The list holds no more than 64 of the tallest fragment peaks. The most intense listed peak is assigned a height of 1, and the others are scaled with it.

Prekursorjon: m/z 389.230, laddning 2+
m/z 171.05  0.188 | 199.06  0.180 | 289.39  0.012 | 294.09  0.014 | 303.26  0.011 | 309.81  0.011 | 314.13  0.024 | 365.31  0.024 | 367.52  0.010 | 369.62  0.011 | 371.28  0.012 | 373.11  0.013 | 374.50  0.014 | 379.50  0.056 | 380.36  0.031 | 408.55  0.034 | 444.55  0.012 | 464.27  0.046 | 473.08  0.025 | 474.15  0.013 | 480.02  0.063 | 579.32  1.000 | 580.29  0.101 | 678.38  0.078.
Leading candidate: VVDVAFK
Estimated confidence: very strong, 99%
PTMs: none
Calculated mass: 776.4432 Da
Explained intensity: 83%
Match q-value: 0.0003
Interpreted peaks:
  171.05 a2
  199.06 b2
  314.13 b3
  365.31 y3
  464.27 y4
  579.32 y5
  580.29 y5 iso1
  678.38 y6

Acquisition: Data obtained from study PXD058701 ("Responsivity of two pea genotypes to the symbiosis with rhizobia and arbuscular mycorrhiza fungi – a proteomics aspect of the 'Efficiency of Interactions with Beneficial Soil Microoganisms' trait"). The analysed material came from Lathyrus oleraceus. Roots ground frozen, phenol extraction with methanol/ammonium acetate precipitation, TCEP/iodoacetamide, trypsin digestion, C18 stage-tip cleanup; label-free nanoLC (PepMap C18) DDA on LTQ-Orbitrap XL. Digestion enzyme: trypsin. Ion dissociation was performed by CID. Expect fragment mass errors of up to 0.5 m/z.